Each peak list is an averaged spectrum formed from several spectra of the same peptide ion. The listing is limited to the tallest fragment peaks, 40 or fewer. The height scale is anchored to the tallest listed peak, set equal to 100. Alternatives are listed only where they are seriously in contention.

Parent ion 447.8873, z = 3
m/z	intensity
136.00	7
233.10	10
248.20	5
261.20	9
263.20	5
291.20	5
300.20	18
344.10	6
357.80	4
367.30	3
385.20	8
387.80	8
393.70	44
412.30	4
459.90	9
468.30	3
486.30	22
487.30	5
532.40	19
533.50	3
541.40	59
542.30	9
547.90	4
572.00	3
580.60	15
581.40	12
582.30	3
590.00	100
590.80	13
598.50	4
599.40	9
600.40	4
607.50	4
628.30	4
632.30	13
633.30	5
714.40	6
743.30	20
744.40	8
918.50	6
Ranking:
1) YPYGFDLTHTK (99%)
Modified residues: none
Elemental formula: C64H88N14O18
Calculated monoisotopic mass: 1340.6401 Da
Intensity explained: 78%
Bonds covered: 9 of 10
Residues whose order the peaks leave open: G4-F5
Peaks accounted for:
a2 or y6-H2O+++	233.10
y2	248.20
b2	261.20
y5-H2O++	291.20
y5++	300.20
y6++	357.80
y3-H2O	367.30
y3	385.20
y10+++	393.70
y8++	459.90
y4-H2O	468.30
y4	486.30
y4 iso1	487.30
y9-H2O++	532.40
y9++	541.40
b9++	547.90
y10++	590.00
b10++	598.50
y5	599.40
y5 iso1	600.40
b5	628.30
y6	714.40
b6	743.30
b6 iso1	744.40
y8	918.50

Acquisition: Material from Schizosaccharomyces pombe was analysed. Fragmentation used: CID. Expect fragment mass errors of up to 0.5 m/z.